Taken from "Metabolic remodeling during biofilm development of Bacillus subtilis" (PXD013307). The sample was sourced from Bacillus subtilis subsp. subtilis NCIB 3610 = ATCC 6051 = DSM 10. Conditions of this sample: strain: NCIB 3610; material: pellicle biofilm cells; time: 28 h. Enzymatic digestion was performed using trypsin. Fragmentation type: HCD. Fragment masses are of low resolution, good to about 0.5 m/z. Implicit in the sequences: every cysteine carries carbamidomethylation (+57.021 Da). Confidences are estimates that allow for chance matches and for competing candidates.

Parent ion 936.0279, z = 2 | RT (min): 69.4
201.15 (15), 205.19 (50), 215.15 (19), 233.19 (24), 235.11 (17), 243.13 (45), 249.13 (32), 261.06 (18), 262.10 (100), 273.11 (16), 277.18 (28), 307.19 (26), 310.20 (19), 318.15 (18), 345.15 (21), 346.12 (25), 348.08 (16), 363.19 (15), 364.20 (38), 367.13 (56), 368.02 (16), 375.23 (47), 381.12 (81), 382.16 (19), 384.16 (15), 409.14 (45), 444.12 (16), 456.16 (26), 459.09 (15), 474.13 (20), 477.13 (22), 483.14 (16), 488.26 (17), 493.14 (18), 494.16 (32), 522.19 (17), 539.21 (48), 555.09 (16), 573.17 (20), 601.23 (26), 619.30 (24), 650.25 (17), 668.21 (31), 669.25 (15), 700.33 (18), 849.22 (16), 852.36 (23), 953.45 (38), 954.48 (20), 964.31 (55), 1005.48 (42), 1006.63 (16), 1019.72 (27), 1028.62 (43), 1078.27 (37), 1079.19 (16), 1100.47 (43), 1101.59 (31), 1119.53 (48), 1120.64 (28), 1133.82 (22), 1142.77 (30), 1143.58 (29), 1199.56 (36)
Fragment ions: a2 at 249.13, b2 at 277.18, b3-H2O at 346.12, b3 at 364.20, y3 at 375.23, y4 at 488.26, y6 at 700.33, y9 at 1005.48, y9 isotope at 1006.63, y10 at 1119.53, y10 isotope at 1120.64
ID: LYSFLQNGTFVLLSLR (prob. 99%)
Theoretical neutral mass: 1870.0353 Da | Precursor error: +3.2 ppm | Explained intensity: 18% | Cleavages seen: 7 of 15 | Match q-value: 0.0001 | Protein match: Uncharacterized aromatic compound monooxygenase YhjG (yhjG, O07561) | Organism: Bacillus subtilis | Order not fixed by the main ion series: L1-Y2, F4-Q6, G8-F10, V11-L12, S14-R16